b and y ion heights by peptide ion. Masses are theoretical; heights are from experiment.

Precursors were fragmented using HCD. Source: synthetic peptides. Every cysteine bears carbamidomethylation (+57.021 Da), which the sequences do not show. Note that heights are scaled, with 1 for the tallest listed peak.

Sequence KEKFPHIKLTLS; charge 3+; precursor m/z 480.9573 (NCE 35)
106.050  1.00 [y1+]
110.071  0.18 [Imm-H]
219.134  0.36 [y2+]
258.145  0.15 [b2+]
267.158  0.01 [b4++]
315.684  0.03 [b5++]
320.182  0.02 [y3+]
384.214  0.18 [b6++]
386.240  0.07 [b3+]
406.255  0.03 [y7++]
433.266  0.02 [y4+]
440.756  0.11 [b7++]
454.782  0.10 [y8++]
504.803  0.16 [b8++]
528.316  0.04 [y9++]
533.308  0.13 [b4+]
561.345  0.33 [b9++]
561.361  0.33 [y5+]
592.364  0.10 [y10++]
611.869  0.28 [b10++]
656.885  0.08 [y11++]
668.411  0.07 [b11++]
674.445  0.12 [y6+]
767.420  0.04 [b6+]
811.504  0.04 [y7+]
880.504  0.09 [b7+]
908.556  0.05 [y8+]
1008.599  0.02 [b8+]

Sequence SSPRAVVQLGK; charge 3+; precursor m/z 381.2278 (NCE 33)
147.113  0.71 [y1+]
159.113  0.02 [y3++]
175.071  0.50 [b2+]
204.134  1.00 [y2+]
317.218  0.47 [y3+]
445.277  0.11 [y4+]
484.306  0.98 [y9++]
498.285  0.03 [b10++]
499.262  0.11 [b5+]
527.822  0.14 [y10++]
544.345  0.12 [y5+]
598.331  0.23 [b6+]
697.399  0.08 [b7+]
714.451  0.04 [y7+]
825.458  0.03 [b8+]

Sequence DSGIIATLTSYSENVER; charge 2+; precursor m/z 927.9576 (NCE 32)
175.119  0.27 [y1+]
203.066  0.06 [b2+]
260.088  0.49 [b3+]
304.162  0.10 [y2+]
373.172  0.90 [b4+]
403.230  0.05 [y3+]
486.256  0.24 [b5+]
517.273  0.21 [y4+]
557.293  0.11 [b6+]
646.315  0.10 [y5+]
658.341  0.11 [b7+]
733.348  0.32 [y6+]
771.425  0.03 [b8+]
872.472  0.02 [b9+]
896.411  0.30 [y7+]
983.443  0.51 [y8+]
1084.491  1.00 [y9+]
1197.575  0.43 [y10+]
1298.622  0.61 [y11+]
1369.659  0.73 [y12+]
1482.743  0.38 [y13+]

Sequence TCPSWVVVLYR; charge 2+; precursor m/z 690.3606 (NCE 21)
175.119  0.01 [y1+]
262.086  0.74 [b2+]
338.182  0.03 [y2+]
359.138  0.01 [b3+]
446.170  0.02 [b4+]
451.266  0.04 [y3+]
550.335  0.04 [y4+]
559.821  0.62 [y9++]
632.250  0.02 [b5+]
639.837  0.06 [y10++]
649.403  0.08 [y5+]
731.318  0.03 [b6+]
748.472  0.10 [y6+]
830.387  0.01 [b7+]
929.455  0.02 [b8+]
934.551  0.05 [y7+]
1021.583  0.03 [y8+]
1042.539  0.01 [b9+]
1118.636  1.00 [y9+]

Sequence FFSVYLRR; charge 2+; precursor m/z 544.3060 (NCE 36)
175.119  1.00 [y1+]
295.144  0.53 [b2+]
304.187  0.07 [y4++]
331.220  0.05 [y2+]
353.722  0.11 [y5++]
382.176  0.28 [b3+]
397.238  0.32 [y6++]
444.304  0.11 [y3+]
470.772  0.45 [y7++]
481.245  0.02 [b4+]
607.367  0.27 [y4+]
706.436  0.14 [y5+]
793.468  0.52 [y6+]
913.493  0.15 [b7+]
940.536  0.12 [y7+]

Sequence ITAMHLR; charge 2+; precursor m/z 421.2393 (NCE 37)
175.119  1.00 [y1+]
215.139  0.14 [b2+]
288.203  0.31 [y2+]
425.262  0.38 [y3+]
556.302  0.27 [y4+]
627.340  0.46 [y5+]
728.387  0.55 [y6+]